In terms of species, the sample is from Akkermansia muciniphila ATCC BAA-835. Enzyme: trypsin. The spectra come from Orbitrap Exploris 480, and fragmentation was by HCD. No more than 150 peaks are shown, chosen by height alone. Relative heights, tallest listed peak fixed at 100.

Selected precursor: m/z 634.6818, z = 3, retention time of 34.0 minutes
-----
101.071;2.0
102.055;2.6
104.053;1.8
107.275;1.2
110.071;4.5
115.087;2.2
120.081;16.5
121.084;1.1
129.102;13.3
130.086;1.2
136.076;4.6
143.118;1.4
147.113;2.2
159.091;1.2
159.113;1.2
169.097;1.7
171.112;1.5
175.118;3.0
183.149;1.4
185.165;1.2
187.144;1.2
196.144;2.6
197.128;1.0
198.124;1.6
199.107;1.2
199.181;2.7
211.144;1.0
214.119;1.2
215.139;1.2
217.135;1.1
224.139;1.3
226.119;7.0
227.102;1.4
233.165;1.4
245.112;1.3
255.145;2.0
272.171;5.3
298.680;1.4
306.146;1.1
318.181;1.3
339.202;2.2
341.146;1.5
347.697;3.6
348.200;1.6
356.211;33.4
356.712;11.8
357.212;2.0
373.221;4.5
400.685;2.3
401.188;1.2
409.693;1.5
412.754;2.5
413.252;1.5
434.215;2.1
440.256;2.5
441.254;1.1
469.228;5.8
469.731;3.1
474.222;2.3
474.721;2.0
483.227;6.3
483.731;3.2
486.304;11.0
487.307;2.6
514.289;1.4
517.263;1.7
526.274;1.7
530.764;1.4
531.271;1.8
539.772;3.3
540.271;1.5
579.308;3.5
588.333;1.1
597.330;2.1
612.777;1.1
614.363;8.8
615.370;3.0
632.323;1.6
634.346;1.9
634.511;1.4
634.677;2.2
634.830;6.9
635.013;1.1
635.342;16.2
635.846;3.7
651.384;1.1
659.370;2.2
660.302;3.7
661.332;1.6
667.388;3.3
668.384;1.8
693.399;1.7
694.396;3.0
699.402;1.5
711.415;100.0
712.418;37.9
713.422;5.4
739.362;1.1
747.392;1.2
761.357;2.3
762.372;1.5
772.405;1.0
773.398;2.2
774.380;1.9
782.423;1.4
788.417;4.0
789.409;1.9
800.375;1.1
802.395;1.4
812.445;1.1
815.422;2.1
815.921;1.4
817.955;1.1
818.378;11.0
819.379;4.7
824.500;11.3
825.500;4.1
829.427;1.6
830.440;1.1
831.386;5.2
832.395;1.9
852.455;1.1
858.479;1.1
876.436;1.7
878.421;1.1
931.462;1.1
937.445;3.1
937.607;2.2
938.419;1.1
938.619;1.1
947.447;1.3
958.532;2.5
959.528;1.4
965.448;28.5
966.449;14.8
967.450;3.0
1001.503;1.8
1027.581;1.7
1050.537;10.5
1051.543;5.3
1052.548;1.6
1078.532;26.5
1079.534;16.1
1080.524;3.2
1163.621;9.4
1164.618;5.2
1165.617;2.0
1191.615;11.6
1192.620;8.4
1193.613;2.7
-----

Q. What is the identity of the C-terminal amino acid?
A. The residue is arginine (R).

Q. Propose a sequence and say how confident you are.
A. YRNPETGFLLPQLTPR 99%

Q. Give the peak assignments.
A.
imm. Q: 101.071
imm. E: 102.055
imm. F: 120.081
imm. F M+1: 121.084
imm. Y: 136.076
internal-TP-CO: 171.112
y1: 175.118
internal-LP-CO: 183.149
internal-LT-CO: 187.144
internal-LT-H2O: 197.128
internal-PQ-CO: 198.124
internal-TP: 199.107
internal-LP: 211.144
internal-LT: 215.139
internal-PQ: 226.119
internal-PE: 227.102
y2-NH3: 255.145
y2: 272.171
y5-H2O²⁺: 298.680
internal-TGF: 306.146
internal-GFL: 318.181
internal-LPQ: 339.202
internal-NPE: 341.146
y6-NH3²⁺: 347.697
y6-NH3²⁺ M+1: 348.200
y6²⁺: 356.211
y6²⁺ M+1: 356.712
y6²⁺ M+2: 357.212
y3: 373.221
b7-H2O²⁺: 400.685
b7-H2O²⁺ M+1: 401.188
b7²⁺: 409.693
y7²⁺: 412.754
y7²⁺ M+1: 413.252
b3: 434.215
b8-H2O²⁺: 474.222
b8-H2O²⁺ M+1: 474.721
b8²⁺: 483.227
b8²⁺ M+1: 483.731
y4: 486.304
y4 M+1: 487.307
b9-H2O²⁺: 530.764
b4: 531.271
b9²⁺: 539.772
b9²⁺ M+1: 540.271
y5-NH3: 597.330
y5: 614.363
y5 M+1: 615.370
parent³⁺: 634.677
parent³⁺ M+1: 635.013
y6-H2O: 693.399
y6: 711.415
y6 M+1: 712.418
y6 M+2: 713.422
b6: 761.357
b7-H2O: 800.375
b7: 818.378
b7 M+1: 819.379
y7: 824.500
y7 M+1: 825.500
b8: 965.448
b8 M+1: 966.449
b8 M+2: 967.450
a9: 1050.537
a9 M+1: 1051.543
a9 M+2: 1052.548
b9: 1078.532
b9 M+1: 1079.534
a10: 1163.621
a10 M+1: 1164.618
a10 M+2: 1165.617
b10: 1191.615
b10 M+1: 1192.620
b10 M+2: 1193.613